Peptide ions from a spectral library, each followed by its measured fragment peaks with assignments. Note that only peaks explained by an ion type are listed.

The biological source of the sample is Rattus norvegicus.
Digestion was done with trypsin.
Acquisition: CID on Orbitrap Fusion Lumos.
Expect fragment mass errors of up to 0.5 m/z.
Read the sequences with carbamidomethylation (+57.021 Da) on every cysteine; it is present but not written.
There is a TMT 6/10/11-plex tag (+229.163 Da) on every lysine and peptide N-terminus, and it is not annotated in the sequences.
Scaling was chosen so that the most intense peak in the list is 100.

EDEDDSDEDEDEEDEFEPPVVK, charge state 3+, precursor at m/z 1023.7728
<peaks>
(376.30 11%) <y1>
(384.84 59%) <y5^2>
(475.38 17%) <y2>
(476.24 3%) <y2 isotope>
(522.84 2%) <y7^2>
(574.42 4%) <y3>
(603.19 2%) <b3>
(671.43 6%) <y4>
(718.26 2%) <b4>
(768.54 100%) <y5>
(769.50 27%) <y5 isotope>
(826.97 2%) <b12^2>
(833.36 2%) <b5>
(891.35 4%) <b13^2>
(897.55 22%) <y6>
(898.60 6%) <y6 isotope>
(920.42 5%) <b6>
(1004.50 7%) <b15-H2O^2>
(1035.53 6%) <b7>
(1044.63 6%) <y7>
(1045.65 2%) <y7 isotope>
(1078.17 9%) <b16-H2O^2>
(1087.11 28%) <b16^2>
(1142.69 8%) <b17-H2O^2>
(1151.68 36%) <b17^2>
(1164.48 16%) <b8>
(1165.43 5%) <b8 isotope>
(1279.52 4%) <b9>
(1280.50 3%) <b9 isotope>
(1288.85 2%) <y9>
(1298.31 13%) <b20^2>
(1347.85 18%) <b21^2>
(1390.52 3%) <b10-H2O>
(1408.58 12%) <b10>
(1409.55 6%) <b10 isotope>
(1523.56 5%) <b11>
(1781.65 6%) <b13>
(1782.77 4%) <b13 isotope>
(1896.62 2%) <b14>
</peaks>
Est. probability: 0.99

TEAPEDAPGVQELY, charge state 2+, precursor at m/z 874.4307
<peaks>
(295.13 3%) <y2>
(460.25 5%) <b2>
(531.30 15%) <b3>
(534.29 7%) <y4-H2O>
(552.21 16%) <y4>
(757.55 6%) <b5>
(805.39 64%) <y7>
(806.19 7%) <y7 isotope>
(865.44 14%) <precursor-H2O^2>
(943.47 100%) <b7>
(944.34 5%) <b7 isotope>
(991.52 3%) <y9>
(1178.70 3%) <b10-H2O>
(1196.65 54%) <b10>
(1217.59 18%) <y11>
(1288.70 2%) <y12>
(1324.73 7%) <b11>
(1453.70 10%) <b12>
</peaks>
Est. probability: 0.99

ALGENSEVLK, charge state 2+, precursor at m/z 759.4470
<peaks>
(273.10 10%) <a1>
(301.22 18%) <b1>
(376.28 29%) <y1>
(414.28 23%) <b2>
(489.42 26%) <y2>
(572.27 9%) <a4>
(588.38 24%) <y3>
(600.30 33%) <b4>
(609.20 7%) <y9^2>
(686.35 8%) <a5>
(699.40 7%) <y4-H2O>
(714.43 28%) <b5>
(715.40 8%) <b5 isotope>
(717.40 12%) <y4>
(750.58 100%) <precursor-H2O^2>
(801.43 9%) <b6>
(804.66 16%) <y5>
(913.29 6%) <b7-NH3>
(918.63 46%) <y6>
(930.46 36%) <b7>
(1029.53 38%) <b8>
(1047.60 8%) <y7>
(1104.62 55%) <y8>
(1105.66 7%) <y8 isotope>
(1114.69 7%) <a9>
(1142.61 27%) <b9>
(1217.67 33%) <y9>
</peaks>
Est. probability: 0.99

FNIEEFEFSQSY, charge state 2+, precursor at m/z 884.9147
<peaks>
(466.17 5%) <y4-H2O>
(484.25 12%) <y4>
(604.37 8%) <b3>
(631.20 20%) <y5>
(733.43 11%) <b4>
(760.36 24%) <y6>
(862.41 43%) <b5>
(875.91 100%) <precursor-H2O^2>
(907.37 18%) <y7>
(1009.52 47%) <b6>
(1036.47 9%) <y8>
(1138.58 68%) <b7>
(1139.56 6%) <b7 isotope>
(1165.57 7%) <y9>
(1285.61 74%) <b8>
(1372.68 29%) <b9>
(1500.75 5%) <b10>
</peaks>
Est. probability: 0.99

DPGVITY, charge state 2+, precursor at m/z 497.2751
<peaks>
(182.12 15%) <y1>
(283.15 61%) <y2>
(345.22 5%) <b1>
(396.19 24%) <y3>
(488.29 94%) <precursor-H2O^2>
(598.26 36%) <b4>
(649.37 7%) <y6>
(711.42 100%) <b5>
(812.46 42%) <b6>
</peaks>
Est. probability: 0.95

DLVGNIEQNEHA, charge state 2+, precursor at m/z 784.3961
<peaks>
(338.13 4%) <y3-H2O>
(345.19 8%) <b1>
(458.28 38%) <b2>
(470.20 5%) <y4>
(557.32 25%) <b3>
(581.18 9%) <y5-NH3>
(598.16 6%) <y5>
(614.35 6%) <b4>
(709.26 6%) <y6-H2O>
(727.29 11%) <y6>
(728.38 20%) <b5>
(739.99 100%) <b11^2>
(775.62 100%) <precursor-H2O^2>
(813.60 6%) <a6>
(840.41 7%) <y7>
(841.48 27%) <b6>
(954.46 4%) <y8>
(970.56 37%) <b7>
(1011.45 23%) <y9>
(1098.60 29%) <b8>
(1110.53 8%) <y10>
(1212.66 24%) <b9>
(1223.65 10%) <y11>
(1324.65 4%) <b10-NH3>
(1341.69 79%) <b10>
(1342.66 5%) <b10 isotope>
</peaks>
Est. probability: 0.99